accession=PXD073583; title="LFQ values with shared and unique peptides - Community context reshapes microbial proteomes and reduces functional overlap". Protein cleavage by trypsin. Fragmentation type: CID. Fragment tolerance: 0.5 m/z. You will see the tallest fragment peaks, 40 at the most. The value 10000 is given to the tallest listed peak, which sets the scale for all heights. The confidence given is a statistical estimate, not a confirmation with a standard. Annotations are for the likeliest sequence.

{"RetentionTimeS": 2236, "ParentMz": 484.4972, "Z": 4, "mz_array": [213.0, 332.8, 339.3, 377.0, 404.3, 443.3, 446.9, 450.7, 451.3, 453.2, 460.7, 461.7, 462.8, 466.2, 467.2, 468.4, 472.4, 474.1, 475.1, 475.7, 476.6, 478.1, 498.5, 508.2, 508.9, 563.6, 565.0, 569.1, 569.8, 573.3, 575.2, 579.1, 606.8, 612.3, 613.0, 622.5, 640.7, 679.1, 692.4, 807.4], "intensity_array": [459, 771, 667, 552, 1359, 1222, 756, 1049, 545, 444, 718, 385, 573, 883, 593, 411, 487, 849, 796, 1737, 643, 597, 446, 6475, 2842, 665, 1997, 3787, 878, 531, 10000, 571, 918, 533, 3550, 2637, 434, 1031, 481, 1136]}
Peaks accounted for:
213.0,b2
404.3,b8 2+
443.3,y4
450.7,y8 2+
460.7,b9 2+
508.2,b5 or y9 2+
565.0,y10 2+
569.1,y16-H2O 3+
575.2,y16 3+
579.1,b6
613.0,y17 3+
622.5,y11 2+
679.1,y12 2+
692.4,b7
807.4,b8
Best hit: VLGHTAIDLN[Deamidated]GERDPGNR
Certainty: 95%
Monoisotopic mass: 1933.9606 Da | Mass error: -0.5 ppm | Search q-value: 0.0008 | Protein match: 5'-nucleotidase (SAMN02745229_03951, A0A1M6FPE3) | Position in protein: 329-346 | Taxon: Butyrivibrio fibrisolvens | Neutral mass: 1933.960 Da | Residues the ladder does not order: G3-A6, G11-D14, P15-R18